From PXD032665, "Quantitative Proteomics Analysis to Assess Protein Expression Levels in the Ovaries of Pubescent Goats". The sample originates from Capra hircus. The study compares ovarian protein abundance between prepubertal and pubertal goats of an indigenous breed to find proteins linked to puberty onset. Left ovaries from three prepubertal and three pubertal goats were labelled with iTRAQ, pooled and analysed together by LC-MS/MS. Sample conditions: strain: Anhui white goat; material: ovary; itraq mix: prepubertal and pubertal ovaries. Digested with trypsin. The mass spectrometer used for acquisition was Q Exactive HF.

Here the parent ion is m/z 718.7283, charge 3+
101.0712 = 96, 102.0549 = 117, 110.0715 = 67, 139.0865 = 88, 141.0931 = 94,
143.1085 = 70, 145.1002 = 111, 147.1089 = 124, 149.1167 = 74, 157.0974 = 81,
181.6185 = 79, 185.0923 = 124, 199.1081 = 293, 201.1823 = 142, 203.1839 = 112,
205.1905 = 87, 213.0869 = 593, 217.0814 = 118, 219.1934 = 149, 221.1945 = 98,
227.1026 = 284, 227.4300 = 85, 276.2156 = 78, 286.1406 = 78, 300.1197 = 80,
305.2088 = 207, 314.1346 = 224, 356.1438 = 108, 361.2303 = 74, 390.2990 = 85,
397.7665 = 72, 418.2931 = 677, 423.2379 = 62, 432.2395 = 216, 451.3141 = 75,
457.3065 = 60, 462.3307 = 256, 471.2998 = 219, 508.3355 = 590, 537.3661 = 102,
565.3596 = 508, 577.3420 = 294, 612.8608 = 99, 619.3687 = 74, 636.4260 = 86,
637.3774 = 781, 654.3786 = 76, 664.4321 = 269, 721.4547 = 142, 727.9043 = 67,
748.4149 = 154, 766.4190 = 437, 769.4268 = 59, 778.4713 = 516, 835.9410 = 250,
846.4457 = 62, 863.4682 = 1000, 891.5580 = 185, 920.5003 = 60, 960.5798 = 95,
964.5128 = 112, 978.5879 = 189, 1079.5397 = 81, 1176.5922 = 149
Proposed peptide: [iTRAQ8plex]-IFVGGLSPDTPEE[Carbamidomethyl]K[iTRAQ8plex]
Confidence: 90%
PTMs: an iTRAQ 8-plex tag on the N-terminus, carbamidomethylation on E13 and an iTRAQ 8-plex tag on K14
Formula: C83[13C]14H156N22[15N]2O30
Theoretical neutral mass: 2153.1830 Da
Explained intensity: 67%
Backbone bonds with an ion: 13 of 13
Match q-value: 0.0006
Annotation: y4 (863.4682), y2 (637.3774), b1 (418.2931), PD internal (213.0869), b5 (778.4713), b2 (565.3596), y3 (766.4190), TP internal (199.1081), PE internal (227.1026), b3 (664.4321), PDT internal (314.1346), y4++ (432.2395), tag ion (305.2088), b7 (978.5879), b6 (891.5580), y3-H2O (748.4149), y7 (1176.5922), b4 (721.4547), SP internal (185.0923), DT internal (217.0814), E immonium (102.0549), y5 (964.5128), a2 (537.3661), b7-H2O (960.5798), a3 (636.4260), a1 (390.2990), y6 (1079.5397), VG internal (157.0974), y1 (451.3141), y2-H2O (619.3687), y4-NH3 (846.4457), y4-H2O++ (423.2379)